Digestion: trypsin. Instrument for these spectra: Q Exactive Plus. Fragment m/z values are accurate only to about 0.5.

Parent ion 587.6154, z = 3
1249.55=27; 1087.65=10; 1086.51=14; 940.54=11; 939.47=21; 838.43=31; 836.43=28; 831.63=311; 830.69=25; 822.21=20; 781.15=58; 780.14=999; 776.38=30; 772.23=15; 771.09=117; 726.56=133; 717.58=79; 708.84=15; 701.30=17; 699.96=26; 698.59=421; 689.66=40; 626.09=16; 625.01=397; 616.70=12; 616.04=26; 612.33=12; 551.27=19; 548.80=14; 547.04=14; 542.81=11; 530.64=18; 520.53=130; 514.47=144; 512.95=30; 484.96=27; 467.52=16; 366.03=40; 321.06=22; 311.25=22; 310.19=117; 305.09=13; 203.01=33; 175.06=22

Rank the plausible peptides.
VCYFTSNGITHIDYK
Probability: 99%
Runners-up: n/a

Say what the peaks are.
310.19 y2, 776.38 y6, 625.01 y11++, 698.59 y12++, 780.14 y13++, 520.53 y13+++, 831.63 y14++, 203.01 b2, 366.03 b3, 512.95 b4, 1086.51 b10, 726.56 b13++, 771.09 y13-H2O++, 514.47 y13-H2O+++, 175.06 a2, 1087.65 b10 M+1

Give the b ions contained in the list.
b2, b3, b4, b10 and b13.